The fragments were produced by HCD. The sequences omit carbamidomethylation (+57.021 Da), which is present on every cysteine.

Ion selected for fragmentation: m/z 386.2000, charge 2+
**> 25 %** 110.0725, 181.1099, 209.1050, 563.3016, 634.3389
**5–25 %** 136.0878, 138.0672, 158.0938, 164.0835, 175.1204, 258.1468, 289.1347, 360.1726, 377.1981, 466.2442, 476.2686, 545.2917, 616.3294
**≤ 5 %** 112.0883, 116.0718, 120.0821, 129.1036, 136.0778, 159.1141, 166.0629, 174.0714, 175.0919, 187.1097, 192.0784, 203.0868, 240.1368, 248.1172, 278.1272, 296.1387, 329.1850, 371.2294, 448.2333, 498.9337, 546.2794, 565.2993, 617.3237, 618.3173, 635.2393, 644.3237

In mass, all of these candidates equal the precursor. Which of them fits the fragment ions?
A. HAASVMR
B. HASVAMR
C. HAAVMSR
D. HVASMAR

Answer: B (HASVAMR). Ion types: b and y; matched: 5 for A, 8 for B, 4 for C and 3 for D.

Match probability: 90%
Peak labels: {"H immonium": 110.07, "R-NH3 immonium": 112.09, "y1-NH3": 158.09, "int SV-CO": 159.11, "int AM-CO": 175.09, "y1": 175.12, "a2": 181.11, "int SV": 187.11, "int AM": 203.09, "b2": 209.11, "int ASV-H2O": 240.14, "int ASV": 258.15, "b3-H2O": 278.13, "y2-NH3": 289.13, "b3": 296.14, "int ASVA": 329.19, "y3-NH3": 360.17, "y3": 377.20, "b5-H2O": 448.23, "b5": 466.24, "y4": 476.27, "y5-H2O": 545.29, "y5-NH3": 546.28, "y5": 563.30, "y6-H2O": 616.33, "y6": 634.34}